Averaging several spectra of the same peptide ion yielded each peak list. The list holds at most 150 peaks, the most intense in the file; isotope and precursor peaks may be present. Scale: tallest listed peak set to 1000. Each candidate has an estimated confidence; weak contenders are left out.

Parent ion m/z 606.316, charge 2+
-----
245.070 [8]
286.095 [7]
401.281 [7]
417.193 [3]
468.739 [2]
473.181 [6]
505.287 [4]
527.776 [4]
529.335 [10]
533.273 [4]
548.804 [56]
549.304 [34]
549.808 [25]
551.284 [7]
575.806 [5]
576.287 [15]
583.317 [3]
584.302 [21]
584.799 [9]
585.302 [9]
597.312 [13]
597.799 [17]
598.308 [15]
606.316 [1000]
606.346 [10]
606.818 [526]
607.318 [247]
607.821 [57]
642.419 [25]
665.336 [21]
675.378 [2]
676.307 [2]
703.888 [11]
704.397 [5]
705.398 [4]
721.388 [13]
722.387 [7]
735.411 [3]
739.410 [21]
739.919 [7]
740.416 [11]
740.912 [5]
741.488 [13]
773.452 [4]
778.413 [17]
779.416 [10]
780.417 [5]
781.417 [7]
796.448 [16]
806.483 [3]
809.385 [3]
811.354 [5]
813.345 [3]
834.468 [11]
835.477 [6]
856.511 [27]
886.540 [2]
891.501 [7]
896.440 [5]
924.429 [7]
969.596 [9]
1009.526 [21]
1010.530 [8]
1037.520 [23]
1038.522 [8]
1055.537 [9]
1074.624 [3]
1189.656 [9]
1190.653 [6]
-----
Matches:
  RQHSPGLSSSR | tentative
Ion assignments:
- 1055.537: y10
- 1037.520: b10
- 1009.526: a10
- 597.312: prec-H2O²⁺
- 597.799: prec-NH3²⁺
- 606.316: prec²⁺
- 598.308: prec-NH3²⁺+i
- 606.818: prec²⁺+i
- 607.318: prec²⁺+2i
- 607.821: prec²⁺+3i
- 1010.530: a10+i
- 1038.522: b10+i

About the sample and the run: Species of origin: Zea mays. Fragment ions were generated by CID.